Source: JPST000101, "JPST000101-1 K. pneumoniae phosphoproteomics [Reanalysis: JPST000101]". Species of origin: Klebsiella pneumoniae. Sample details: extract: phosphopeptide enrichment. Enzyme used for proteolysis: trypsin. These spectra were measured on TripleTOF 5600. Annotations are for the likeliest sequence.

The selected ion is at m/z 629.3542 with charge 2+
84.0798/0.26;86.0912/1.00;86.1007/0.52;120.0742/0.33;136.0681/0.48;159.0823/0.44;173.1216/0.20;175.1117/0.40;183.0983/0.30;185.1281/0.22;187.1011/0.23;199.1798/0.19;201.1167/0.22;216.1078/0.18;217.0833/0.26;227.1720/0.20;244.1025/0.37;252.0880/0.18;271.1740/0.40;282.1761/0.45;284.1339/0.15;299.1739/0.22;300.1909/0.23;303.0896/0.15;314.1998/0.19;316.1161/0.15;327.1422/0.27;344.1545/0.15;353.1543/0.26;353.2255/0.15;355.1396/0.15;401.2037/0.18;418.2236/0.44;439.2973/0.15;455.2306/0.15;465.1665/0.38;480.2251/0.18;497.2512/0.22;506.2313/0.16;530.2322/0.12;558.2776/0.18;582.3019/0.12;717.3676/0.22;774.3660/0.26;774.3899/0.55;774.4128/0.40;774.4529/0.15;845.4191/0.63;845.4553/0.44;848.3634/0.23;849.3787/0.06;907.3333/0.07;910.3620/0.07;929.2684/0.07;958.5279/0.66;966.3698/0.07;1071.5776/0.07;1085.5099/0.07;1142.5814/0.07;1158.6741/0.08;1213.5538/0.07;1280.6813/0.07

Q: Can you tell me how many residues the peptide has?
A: Residue count: 12.

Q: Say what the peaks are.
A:
418.2236,y3 +GWR
717.3676,y6 +GLE
774.3899,y7 +G
845.4191,y8 +A
958.5279,y9 +L
1071.5776,y10 +I
300.1909,b3 +VSI
530.2322,y4-NH3
282.1761,b3-H2O
299.1739,int. LAGG

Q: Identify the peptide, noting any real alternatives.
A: VSILAGGLEGWR
Match confidence: 99%